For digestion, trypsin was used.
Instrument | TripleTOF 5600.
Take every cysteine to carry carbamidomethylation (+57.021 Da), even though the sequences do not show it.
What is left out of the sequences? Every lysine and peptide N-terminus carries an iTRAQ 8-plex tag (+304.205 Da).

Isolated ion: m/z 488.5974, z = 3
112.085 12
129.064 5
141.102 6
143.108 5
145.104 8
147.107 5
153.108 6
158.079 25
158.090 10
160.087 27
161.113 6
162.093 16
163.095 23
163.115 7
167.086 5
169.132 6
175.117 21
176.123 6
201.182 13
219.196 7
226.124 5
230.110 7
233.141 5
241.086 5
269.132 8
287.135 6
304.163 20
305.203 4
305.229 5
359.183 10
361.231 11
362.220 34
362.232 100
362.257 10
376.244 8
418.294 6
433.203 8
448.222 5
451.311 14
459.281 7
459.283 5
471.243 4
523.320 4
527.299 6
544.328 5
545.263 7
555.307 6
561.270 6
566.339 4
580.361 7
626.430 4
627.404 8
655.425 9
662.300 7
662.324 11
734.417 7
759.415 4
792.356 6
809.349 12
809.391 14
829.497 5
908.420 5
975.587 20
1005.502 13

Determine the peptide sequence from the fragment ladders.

For the precursor at m/z 488.5974 in charge state 3+, the neutral mass is 1462.770 Da.

y ions read from the C-terminal end; the starting point is water plus a proton (19.018):
y1 175.117: +156.099 = R
y2 304.163: +129.046 = E
y3 433.203: +129.040 = E
y4 561.270: +128.067 = Q
y5 662.300: +101.030 = T
y? 1005.502: +343.202 = a stretch that the mass alone does not identify
Subtracting the last y ion from MH+: 458.28 = a gap, perhaps G + P, after taking off the terminal +304.21

Starting from a proton (1.007), the b series reads from the N-terminus:
b1 362.232: +361.225 = G with the terminal +304.21
b2 459.283: +97.051 = P

From these steps alone: GP(343.202 Da)TQEER.

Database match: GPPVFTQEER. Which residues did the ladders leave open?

343.202: PVF, 343.190 by calculation
Calculated mass 1462.772 Da; observed 1462.770 Da.

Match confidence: 99%
Peak annotations: 158.090 y1-17, 175.117 y1, 287.135 y2-17, 304.163 y2, 362.232 b1, 433.203 y3, 459.283 b2, 561.270 y4, 662.300 y5, 792.356 y6-17, 809.391 y6, 1005.502 y8